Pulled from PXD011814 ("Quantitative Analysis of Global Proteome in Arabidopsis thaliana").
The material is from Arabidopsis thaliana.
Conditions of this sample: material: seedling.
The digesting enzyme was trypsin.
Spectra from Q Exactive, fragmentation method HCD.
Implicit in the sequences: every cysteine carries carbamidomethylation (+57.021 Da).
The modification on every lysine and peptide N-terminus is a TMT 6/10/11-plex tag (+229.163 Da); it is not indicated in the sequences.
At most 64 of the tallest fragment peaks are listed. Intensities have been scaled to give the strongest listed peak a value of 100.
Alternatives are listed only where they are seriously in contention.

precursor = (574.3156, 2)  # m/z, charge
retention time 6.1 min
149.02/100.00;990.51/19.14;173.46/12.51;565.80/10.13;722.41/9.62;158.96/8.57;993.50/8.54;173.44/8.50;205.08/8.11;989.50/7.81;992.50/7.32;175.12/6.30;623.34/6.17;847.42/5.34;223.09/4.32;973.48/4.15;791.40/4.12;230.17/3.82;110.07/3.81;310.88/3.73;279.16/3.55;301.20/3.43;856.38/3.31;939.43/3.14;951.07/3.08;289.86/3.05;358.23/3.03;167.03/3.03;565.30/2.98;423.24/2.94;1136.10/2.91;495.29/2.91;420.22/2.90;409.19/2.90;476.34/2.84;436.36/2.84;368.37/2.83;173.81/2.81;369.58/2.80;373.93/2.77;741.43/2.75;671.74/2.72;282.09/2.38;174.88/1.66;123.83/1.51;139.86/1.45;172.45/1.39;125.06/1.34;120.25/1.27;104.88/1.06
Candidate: AGHQVHNR
Conf.: 99%
Other candidates: none in contention
Chemical formula: C45[13C]4H79N18[15N]O13 | Theoretical neutral mass: 1146.6209 Da | Mass error: -3.7 ppm | Backbone bonds with an ion: 6 of 7 | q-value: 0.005 | Order taken from the database: H6-N7
What each peak is:
prec-NH3^2 565.80
b5 722.41
y1 175.12
b4 623.34
y7 847.42
whole tag 230.17
imm H 110.07
b1 301.20
b2 358.23
prec-H2O^2 565.30
b3 495.29
y3-NH3 409.19